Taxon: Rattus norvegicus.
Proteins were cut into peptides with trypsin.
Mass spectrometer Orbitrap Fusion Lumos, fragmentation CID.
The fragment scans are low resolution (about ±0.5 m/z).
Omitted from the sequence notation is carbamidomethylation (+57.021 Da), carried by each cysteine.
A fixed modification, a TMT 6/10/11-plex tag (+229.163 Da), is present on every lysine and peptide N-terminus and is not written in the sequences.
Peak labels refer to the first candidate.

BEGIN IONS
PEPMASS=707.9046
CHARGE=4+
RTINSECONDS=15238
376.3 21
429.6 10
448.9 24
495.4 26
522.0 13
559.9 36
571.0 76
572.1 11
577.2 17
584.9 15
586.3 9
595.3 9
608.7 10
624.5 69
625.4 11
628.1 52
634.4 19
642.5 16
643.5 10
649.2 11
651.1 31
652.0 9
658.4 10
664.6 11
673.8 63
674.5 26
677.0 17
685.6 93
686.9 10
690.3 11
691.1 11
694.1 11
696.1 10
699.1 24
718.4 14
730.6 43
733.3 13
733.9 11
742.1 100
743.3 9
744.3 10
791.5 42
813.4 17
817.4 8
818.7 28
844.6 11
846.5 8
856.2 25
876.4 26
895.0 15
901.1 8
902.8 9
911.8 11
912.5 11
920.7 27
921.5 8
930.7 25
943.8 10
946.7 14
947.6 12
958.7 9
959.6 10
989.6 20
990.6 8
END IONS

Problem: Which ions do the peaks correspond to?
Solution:
y1 +K: 376.3
y6 2+: 628.1
y7 2+ +D: 685.6
y9 2+ +VI: 791.5
y10 2+ +E: 856.2
y11 2+ +E: 920.7
b4: 718.4
b6 +SA: 876.4
b7 +L: 989.6
b8 2+ +E: 559.9
b9 2+ +E: 624.5
b10 2+ +V: 673.8
b11 2+ +I: 730.6
y5 2+ or y10 3+: 571.0
y8 2+ or y15 3+: 742.1
b7 M+1: 990.6

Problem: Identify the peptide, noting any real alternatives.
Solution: LDFLSALEEVIDNPFYKK (firm)

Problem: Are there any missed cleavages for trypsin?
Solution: The missed-cleavage count is 1, with no cut after K17.

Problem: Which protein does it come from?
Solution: UDP-glucuronosyltransferase 2B2 (Ugt2b, P08541), residues 424 to 441; the same sequence is also encoded elsewhere (other genes: 1).

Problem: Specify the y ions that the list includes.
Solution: y1, y6, y7, y9, y10 and y11.